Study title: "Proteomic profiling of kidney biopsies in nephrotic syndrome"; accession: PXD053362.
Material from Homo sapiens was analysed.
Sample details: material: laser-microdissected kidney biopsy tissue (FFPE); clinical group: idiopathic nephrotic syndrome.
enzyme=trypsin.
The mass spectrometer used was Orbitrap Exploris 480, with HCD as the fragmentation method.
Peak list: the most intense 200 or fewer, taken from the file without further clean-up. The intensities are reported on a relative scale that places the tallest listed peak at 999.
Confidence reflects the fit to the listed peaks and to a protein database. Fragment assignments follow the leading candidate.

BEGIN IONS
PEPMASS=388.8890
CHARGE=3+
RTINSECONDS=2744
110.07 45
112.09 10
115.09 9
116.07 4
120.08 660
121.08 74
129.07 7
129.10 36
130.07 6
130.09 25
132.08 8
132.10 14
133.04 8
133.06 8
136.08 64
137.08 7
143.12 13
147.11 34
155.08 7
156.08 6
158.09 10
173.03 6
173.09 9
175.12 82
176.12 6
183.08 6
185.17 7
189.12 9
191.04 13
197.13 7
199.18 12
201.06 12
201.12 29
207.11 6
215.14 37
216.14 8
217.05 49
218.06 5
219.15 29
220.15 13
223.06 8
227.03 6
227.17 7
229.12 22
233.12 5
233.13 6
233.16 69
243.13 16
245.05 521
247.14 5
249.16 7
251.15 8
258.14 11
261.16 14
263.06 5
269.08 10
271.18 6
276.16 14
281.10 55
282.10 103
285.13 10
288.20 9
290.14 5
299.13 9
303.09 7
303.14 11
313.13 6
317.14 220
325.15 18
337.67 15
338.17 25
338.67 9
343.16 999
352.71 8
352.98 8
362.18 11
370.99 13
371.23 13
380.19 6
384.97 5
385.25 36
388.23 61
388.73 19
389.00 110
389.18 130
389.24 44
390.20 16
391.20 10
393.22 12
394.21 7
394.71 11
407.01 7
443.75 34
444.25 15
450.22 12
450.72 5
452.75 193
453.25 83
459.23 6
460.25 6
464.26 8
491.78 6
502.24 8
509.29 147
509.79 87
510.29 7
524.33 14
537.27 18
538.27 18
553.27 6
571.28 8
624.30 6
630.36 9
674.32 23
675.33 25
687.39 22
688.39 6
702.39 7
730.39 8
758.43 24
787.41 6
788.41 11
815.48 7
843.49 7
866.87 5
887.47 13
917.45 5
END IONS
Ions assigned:
| m/z | ion |
|---|---|
| 120.08 | immonium F |
| 452.75 | y7++ |
| 509.29 | y8++ |
| 509.79 | y8++ 13C |
| 453.25 | y7++ 13C |
| 175.12 | y1 |
| 121.08 | immonium F 13C |
| 233.16 | a2 |
| 136.08 | immonium Y |
| 385.25 | y3 |
| 443.75 | y7-H2O++ |
| 758.43 | y6-NH3 |
| 687.39 | y5-NH3 |
| 444.25 | y7-H2O++ 13C |
| 524.33 | y4-NH3 |
| 261.16 | b2 |
| 887.47 | y7-NH3 |
| 158.09 | y1-NH3 |
| 112.09 | immonium R-NH3 |
| 288.20 | y2 |
| 352.71 | y5++ |
| 137.08 | immonium Y 13C |
| 510.29 | y8++ 13C2 |
| 624.30 | b5 |
| 688.39 | y5-NH3 13C |
| 176.12 | y1 13C |
Peptide call: FLEAYRPIR (prob. 0.98)
Theoretical neutral mass: 1163.6451 Da
Explained intensity: 34%
Backbone bonds with an ion: 7 of 8
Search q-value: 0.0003
From protein: Transitional endoplasmic reticulum ATPase (VCP, P55072)
Protein's organism: Homo sapiens
Neutral mass: 1163.645 Da
Termini: one end was not made by the enzyme
Order taken from the database: E3-A4